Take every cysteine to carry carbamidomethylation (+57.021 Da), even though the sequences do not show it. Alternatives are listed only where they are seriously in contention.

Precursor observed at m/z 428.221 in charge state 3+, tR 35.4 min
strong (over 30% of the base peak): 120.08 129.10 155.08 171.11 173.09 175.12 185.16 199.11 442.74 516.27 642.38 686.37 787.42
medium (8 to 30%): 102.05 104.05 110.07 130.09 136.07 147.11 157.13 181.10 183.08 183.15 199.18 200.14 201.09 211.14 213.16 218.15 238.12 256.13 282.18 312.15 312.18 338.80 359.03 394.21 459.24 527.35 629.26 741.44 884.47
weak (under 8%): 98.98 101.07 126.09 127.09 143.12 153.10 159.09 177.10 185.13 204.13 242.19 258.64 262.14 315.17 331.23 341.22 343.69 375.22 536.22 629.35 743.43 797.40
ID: EAPTPTGLGFHR
Match probability: 99%
PTMs: none; Chemical formula: C57H87N17O17; Theoretical neutral mass: 1281.6466 Da; Cleavages seen: 8 of 11; Protein's organism: Nitrospira moscoviensis
Assigned peaks: a1 at 102.05 | imm(H) at 110.07 | imm(F) at 120.08 | a2 at 173.09 | y1 at 175.12 | b2-H2O at 183.08 | b2 at 201.09 | int(PTG-H2O) at 238.12 | int(PTG) at 256.13 | y4++ at 258.64 | y5++ at 315.17 | y6++ at 343.69 | y7++ at 394.21 | y8++ at 442.74 | y3 at 459.24 | y4 at 516.27 | y5 at 629.35 | y6 at 686.37 | y7 at 787.42 | y8 at 884.47
Probable second peptide in the scan: IVDVPLAK (2+), giving y1 at 147.11 | b2 at 213.16 | y2 at 218.15 | y3 at 331.23 | y5 at 527.35 | y6 at 642.38 | y7 at 741.44

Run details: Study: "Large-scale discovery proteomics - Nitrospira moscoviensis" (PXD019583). Species: Nitrospira moscoviensis. The sample: run type: fraction series; strain: M-1; genome: NZ_CP011801.1; material: cells; medium: NOB mineral salts medium with nitrite; setting: membrane bioreactor, steady state; extract: soluble protein fraction, high pH reversed-phase fractionated; fraction: high pH fraction 4. Cleavage enzyme: trypsin. The data come from Q Exactive.